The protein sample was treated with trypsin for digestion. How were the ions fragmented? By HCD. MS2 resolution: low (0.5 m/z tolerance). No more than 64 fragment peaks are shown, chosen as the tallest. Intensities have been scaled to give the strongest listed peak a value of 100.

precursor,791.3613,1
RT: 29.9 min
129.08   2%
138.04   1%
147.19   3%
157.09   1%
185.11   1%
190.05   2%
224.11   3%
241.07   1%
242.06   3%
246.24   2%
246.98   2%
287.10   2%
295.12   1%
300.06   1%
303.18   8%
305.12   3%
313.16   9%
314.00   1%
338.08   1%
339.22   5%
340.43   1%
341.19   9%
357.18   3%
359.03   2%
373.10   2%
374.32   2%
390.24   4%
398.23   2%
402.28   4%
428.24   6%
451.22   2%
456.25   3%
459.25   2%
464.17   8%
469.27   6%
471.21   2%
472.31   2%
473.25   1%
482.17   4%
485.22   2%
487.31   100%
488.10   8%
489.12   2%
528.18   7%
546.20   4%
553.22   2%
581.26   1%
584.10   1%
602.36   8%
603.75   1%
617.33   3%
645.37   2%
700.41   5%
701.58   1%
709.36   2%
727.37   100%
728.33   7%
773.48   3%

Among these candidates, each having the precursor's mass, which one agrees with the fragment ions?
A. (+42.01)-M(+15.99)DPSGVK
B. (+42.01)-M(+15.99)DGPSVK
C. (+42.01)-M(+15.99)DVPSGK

(A)

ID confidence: 0.99
Marked peaks:
y4+: 390.24
b4-H2O+: 471.21
y5+: 487.31
b5-H2O+: 528.18
y6+: 602.36